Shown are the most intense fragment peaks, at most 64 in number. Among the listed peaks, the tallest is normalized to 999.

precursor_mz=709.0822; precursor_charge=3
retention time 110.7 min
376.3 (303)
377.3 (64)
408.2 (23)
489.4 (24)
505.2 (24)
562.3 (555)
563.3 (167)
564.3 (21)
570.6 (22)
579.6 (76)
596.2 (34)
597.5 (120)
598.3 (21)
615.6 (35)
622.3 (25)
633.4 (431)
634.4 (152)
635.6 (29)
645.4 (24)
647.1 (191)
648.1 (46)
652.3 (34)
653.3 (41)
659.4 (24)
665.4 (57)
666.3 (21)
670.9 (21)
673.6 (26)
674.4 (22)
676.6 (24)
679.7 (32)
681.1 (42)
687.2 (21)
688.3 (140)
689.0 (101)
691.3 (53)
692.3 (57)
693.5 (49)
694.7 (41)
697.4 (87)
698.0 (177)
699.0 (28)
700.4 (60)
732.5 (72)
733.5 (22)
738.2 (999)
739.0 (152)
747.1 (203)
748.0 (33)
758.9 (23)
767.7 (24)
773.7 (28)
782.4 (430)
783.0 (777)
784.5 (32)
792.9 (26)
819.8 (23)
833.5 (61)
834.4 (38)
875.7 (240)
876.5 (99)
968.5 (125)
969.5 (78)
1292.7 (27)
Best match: (tmt)-LISDFYPGAVTVAWK(tmt)
ID confidence: fairly confident, 90%
Precursor mass error: +10.5 ppm; Intensity explained: 65%; Bonds covered: 7 of 14; Measured neutral mass: 2124.225 Da; Residues whose order the peaks leave open: L1-Y6, P7-A9
What each peak is: b12-H2O^2 = 738.2 | y2 = 562.3 | y3 = 633.4 | b13^2 = 782.4 | y1 = 376.3 | b14^2 = 875.7 | b12^2 = 747.1 | b10^2 = 647.1 | y2 isotope = 563.3 | y3 isotope = 634.4 | b11-H2O^2 = 688.3 | b6 = 968.5 | b9^2 = 597.5 | b11^2 = 697.4 | b6 isotope = 969.5 | y9^2 = 579.6 | y4 = 732.5 | y1 isotope = 377.3 | y5 = 833.5 | y5 isotope = 834.4 | b10 = 1292.7 | y4 isotope = 733.5

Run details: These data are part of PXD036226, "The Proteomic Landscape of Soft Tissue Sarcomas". The sample was sourced from Homo sapiens. Experimental condition: material: formalin-fixed paraffin-embedded tumour tissue; clinical group: soft tissue sarcoma; mixed: 10 sarcoma patient samples plus pooled reference; fraction: high-pH fraction 04. Protein digestion was performed with trypsin. Instrument: Orbitrap Fusion Lumos (fragmentation by CID). MS2 resolution: low (0.5 m/z tolerance).